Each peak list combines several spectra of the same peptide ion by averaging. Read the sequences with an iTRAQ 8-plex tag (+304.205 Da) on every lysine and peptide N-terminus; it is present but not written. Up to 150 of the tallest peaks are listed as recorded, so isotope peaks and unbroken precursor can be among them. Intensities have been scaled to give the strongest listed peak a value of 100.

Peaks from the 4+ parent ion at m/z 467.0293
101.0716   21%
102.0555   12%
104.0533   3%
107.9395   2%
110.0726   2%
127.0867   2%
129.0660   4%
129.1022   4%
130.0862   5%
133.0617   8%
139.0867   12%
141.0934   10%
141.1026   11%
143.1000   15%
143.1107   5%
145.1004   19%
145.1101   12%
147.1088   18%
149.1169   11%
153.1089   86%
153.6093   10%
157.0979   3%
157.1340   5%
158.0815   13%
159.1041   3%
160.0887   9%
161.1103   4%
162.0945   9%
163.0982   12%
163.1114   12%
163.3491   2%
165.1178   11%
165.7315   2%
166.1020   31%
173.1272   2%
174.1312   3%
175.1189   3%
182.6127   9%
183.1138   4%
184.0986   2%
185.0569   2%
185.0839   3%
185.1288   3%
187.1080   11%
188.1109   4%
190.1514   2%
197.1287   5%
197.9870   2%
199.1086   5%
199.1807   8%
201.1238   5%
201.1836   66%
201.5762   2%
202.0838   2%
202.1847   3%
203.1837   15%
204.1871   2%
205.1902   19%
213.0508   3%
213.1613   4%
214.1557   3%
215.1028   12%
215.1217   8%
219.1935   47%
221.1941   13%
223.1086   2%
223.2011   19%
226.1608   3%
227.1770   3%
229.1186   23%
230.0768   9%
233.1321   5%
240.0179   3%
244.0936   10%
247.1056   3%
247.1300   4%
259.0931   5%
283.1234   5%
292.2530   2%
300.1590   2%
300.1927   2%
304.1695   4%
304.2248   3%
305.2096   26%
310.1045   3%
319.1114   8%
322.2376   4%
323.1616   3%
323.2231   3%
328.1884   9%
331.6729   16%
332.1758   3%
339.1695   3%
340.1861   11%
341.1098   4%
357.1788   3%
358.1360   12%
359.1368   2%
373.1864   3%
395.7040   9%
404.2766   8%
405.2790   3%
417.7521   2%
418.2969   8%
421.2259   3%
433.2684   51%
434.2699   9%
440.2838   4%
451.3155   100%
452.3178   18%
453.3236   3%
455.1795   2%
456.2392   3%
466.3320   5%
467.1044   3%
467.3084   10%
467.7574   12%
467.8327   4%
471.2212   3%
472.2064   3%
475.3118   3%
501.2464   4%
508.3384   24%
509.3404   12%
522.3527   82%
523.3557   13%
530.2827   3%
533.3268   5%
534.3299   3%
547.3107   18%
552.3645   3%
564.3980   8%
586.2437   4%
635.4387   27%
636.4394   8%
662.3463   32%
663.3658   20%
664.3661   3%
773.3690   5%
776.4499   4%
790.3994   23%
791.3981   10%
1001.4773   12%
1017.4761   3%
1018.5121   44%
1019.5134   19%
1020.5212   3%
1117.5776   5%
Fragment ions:
y1: 451.32
y1^2: 226.16
y2: 522.35
y3: 635.44
b1: 433.27
b2: 547.31
b3: 662.35
b4: 790.40
b6: 1018.51
b7: 1117.58
b2-NH3: 530.28
b4-NH3: 773.37
b6-NH3: 1001.48
IDV internal: 328.19
DQI internal: 357.18
NDQ internal: 358.14
QIDV internal: 456.24
NDQI internal: 471.22
DQID internal: 472.21
Imm-Q: 101.07
whole tag: 305.21
NDQ internal+i: 359.14
b1+i: 434.27
y1+i: 452.32
y1+2i: 453.32
y2+i: 523.36
y3+i: 636.44
b4+i: 791.40
b6+i: 1019.51
b6+2i: 1020.52
Proposed peptides:
1. QNDQIDVLLAK [99%]
Formula: C68[13C]14H141N21[15N]2O25
Intensity explained: 37%
Source protein: D-galactose/methyl-galactoside binding periplasmic protein MglB (mglB, P0AEE5)
Residues: 71-81
Order taken from the database: I5-D6

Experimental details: Sample origin: Escherichia coli. Fragmentation by HCD.